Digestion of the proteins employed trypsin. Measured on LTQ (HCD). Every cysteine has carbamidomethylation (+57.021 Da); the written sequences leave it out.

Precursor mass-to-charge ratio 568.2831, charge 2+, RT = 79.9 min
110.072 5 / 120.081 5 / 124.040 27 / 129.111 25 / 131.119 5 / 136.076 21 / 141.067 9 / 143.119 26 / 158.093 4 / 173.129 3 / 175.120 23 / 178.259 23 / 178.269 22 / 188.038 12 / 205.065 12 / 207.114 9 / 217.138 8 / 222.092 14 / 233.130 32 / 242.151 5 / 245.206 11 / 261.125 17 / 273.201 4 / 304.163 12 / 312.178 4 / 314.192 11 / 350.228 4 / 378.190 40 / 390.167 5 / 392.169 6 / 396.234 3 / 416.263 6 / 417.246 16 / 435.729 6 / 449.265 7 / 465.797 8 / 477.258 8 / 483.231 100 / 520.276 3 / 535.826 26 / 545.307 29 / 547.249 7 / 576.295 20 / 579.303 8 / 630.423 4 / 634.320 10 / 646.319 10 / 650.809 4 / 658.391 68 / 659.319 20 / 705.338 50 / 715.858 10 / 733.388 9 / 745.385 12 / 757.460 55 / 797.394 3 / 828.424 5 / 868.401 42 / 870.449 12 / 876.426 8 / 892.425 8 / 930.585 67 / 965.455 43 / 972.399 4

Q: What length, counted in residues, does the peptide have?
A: 10 residues long.

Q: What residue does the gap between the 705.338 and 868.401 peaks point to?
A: The difference is 163.063, which corresponds to tyrosine (Y), residue mass 163.063.

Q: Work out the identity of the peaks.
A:
y1 +R	175.120
y4 +GIA	416.263
y5 +C	576.295
y6 +E	705.338
y7 +Y	868.401
y8 +P	965.455
y8 2+	483.231
y1-NH3	158.093
a2	143.119
int(GIA)	242.151
int(PYE)	390.167
immonium Y	136.076

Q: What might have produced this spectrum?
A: GIPYECGIAR
Assignment confidence: confident

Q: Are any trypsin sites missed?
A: No site was missed.